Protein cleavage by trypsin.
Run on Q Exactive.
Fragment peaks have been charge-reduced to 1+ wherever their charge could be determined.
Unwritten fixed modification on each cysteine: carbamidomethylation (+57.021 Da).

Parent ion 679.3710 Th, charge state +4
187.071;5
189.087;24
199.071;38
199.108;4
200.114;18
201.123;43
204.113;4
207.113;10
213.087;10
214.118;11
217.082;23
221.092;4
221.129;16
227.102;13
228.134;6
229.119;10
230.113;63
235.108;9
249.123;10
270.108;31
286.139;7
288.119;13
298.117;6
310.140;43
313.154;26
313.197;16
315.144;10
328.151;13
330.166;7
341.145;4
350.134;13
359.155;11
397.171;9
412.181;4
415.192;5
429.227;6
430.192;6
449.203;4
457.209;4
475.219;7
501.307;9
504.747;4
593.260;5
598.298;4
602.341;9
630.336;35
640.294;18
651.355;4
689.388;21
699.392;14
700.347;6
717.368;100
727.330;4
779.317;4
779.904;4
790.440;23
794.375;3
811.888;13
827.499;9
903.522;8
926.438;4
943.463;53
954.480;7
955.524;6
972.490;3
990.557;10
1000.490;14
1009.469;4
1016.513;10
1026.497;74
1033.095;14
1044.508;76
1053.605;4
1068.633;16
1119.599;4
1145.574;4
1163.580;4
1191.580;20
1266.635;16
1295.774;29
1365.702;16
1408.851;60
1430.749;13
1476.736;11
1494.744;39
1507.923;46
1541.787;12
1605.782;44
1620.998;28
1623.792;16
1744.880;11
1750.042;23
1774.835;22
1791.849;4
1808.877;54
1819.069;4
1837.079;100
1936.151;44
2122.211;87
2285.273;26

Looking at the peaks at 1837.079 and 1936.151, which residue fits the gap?
Subtraction gives 99.072, which matches the residue mass of valine (V) (99.068).

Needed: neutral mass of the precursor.
Using (m/z − 1.00728) × 4, the mass is 2713.455 Da.

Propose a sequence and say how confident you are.
* DTAAAYGEVSELVINILQKPTPEKK | 99%

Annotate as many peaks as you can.
501.307 is y4+, 602.341 is y5+, 699.392 is y6+, 827.499 is y7+, 1068.633 is y9+, 1295.774 is y11+, 1408.851 is y12+, 1507.923 is y13+, 1620.998 is y14+, 1750.042 is y15+, 1837.079 is y16+, 1936.151 is y17+, 1033.095 is y18++, 2122.211 is y19+, 2285.273 is y20+, 217.082 is b2+, 288.119 is b3+, 359.155 is b4+, 430.192 is b5+, 593.260 is b6+, 779.317 is b8+, 1819.069 is y16-H2O+, 199.071 is b2-H2O+, 270.108 is b3-H2O+, 341.145 is b4-H2O+, 412.181 is b5-H2O+, 189.087 is a2+, 214.118 is internal AAA, 286.139 is internal GEV, 310.140 is internal TPE-H2O, 328.151 is internal TPE, 330.166 is internal SEL, 350.134 is internal YGE, 449.203 is internal YGEV

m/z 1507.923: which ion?
That's y13+ at m/z 1507.923, in other words the last 13 residues (VINILQKPTPEKK), charge 1+.